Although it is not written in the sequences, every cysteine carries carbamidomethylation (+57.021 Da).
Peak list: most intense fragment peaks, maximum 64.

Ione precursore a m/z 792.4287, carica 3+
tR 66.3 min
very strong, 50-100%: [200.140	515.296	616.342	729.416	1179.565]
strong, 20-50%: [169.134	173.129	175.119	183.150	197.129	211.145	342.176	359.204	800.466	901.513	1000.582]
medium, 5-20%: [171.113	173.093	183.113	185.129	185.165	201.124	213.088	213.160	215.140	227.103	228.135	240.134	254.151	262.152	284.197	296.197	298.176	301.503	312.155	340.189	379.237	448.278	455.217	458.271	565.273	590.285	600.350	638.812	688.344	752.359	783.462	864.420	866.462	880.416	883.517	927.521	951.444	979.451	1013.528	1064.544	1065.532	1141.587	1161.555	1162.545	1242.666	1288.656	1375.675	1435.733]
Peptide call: SIGDEIHQALDPVVTALTGVPSR, 99%
PTMs: none | Chemical formula: C103H171N29O35 | Share of listed intensity explained: 61% | Cleavages seen: 16 of 22 | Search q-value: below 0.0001 | Order not fixed by the main ion series: S1-I2, G3-H7, A16-L17
Ions assigned: {"y5": 515.296, "y6": 616.342, "b11": 1179.565, "y9": 901.513, "y3": 359.204, "a2": 173.129, "internal-PV-CO": 169.134, "internal-PV": 197.129, "y10": 1000.582, "y1": 175.119, "y3-NH3": 342.176, "y8": 800.466, "b2": 201.124, "b10": 1064.544, "b13": 1375.675, "b9": 951.444, "y4": 458.271, "internal-DPV": 312.155, "b11-H2O": 1161.555, "internal-GVP": 254.151, "internal-IG": 171.113, "b12++": 638.812, "internal-PVV": 296.197, "b13++": 688.344, "internal-LT": 215.140, "b8": 880.416, "internal-TA": 173.093, "b2-H2O": 183.113, "y2": 262.152, "b7": 752.359, "b11++": 590.285, "b3-H2O": 240.134, "b11-NH3": 1162.545, "internal-DP": 213.088, "internal-AL": 185.129}

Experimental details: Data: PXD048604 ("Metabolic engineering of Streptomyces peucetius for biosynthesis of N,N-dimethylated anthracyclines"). The sample was taken from Streptomyces peucetius subsp. caesius. Proteins were digested with trypsin. Run on Q Exactive HF, fragmented with HCD.